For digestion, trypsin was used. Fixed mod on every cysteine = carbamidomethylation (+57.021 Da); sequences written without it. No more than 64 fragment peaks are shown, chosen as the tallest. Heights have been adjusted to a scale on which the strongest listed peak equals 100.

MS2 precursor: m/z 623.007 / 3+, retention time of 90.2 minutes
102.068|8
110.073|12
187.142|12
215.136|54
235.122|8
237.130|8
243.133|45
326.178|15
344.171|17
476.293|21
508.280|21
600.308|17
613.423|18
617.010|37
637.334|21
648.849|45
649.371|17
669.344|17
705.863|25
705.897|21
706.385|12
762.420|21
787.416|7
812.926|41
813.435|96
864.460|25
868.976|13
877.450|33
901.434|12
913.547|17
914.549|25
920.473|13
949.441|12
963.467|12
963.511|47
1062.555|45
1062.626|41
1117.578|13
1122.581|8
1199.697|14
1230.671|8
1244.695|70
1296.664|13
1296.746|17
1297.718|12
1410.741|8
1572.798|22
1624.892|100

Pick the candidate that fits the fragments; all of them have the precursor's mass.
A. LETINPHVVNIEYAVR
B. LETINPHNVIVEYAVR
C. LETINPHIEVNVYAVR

LETINPHVVNIEYAVR (A). Series b and y, matched ions: 11 for A, 9 for B and 7 for C.

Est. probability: 0.99
Assignments: imm. H at 110.07, a2 at 215.14, b2 at 243.13, y4 at 508.28, prec-H2O^3 at 617.01, y5 at 637.33, y11^2 at 648.85, y12^2 at 705.86, y13^2 at 762.42, b7-H2O at 787.42, y14^2 at 812.93, y7 at 864.46, y15^2 at 877.45, y8 at 963.51, b10 at 1117.58, b11 at 1230.67, y12 at 1410.74, y14 at 1624.89